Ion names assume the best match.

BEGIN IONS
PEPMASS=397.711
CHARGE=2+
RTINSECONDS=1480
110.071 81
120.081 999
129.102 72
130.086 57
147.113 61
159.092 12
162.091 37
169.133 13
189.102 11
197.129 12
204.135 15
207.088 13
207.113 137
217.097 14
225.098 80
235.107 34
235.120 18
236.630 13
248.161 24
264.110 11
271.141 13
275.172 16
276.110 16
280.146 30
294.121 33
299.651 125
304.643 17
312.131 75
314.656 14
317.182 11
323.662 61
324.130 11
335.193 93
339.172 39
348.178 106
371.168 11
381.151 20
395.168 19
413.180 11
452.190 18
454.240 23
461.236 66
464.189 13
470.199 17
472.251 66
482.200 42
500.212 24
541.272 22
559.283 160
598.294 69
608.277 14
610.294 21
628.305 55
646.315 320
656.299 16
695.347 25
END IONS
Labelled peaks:
147.113,y1 +K
204.135,y2 +G
275.172,y3 +A
461.236,y5 +GE
598.294,y6 +H
299.651,y6++
695.347,y7 +P
348.178,y7++
197.129,b2 +VP
129.102,y1-H2O
130.086,y1-NH3
339.172,y7-H2O++
169.133,a2
324.130,int. HGE
395.168,int. HGEA
110.071,immonium H
Suggested sequence: VPHGEAGK
Assignment confidence: 0.99
Competing matches: nothing close
Modified residues: none
Elemental formula: C34H55N11O11
Matched intensity: 23%
Cleavages seen: 6 of 7
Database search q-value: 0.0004
Protein's organism: Dehalobacter restrictus

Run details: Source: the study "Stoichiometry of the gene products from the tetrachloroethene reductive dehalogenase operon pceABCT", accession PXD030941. Sample species: Dehalobacter restrictus. The protease here was trypsin. How were the spectra acquired? On Orbitrap Exploris 480, using HCD.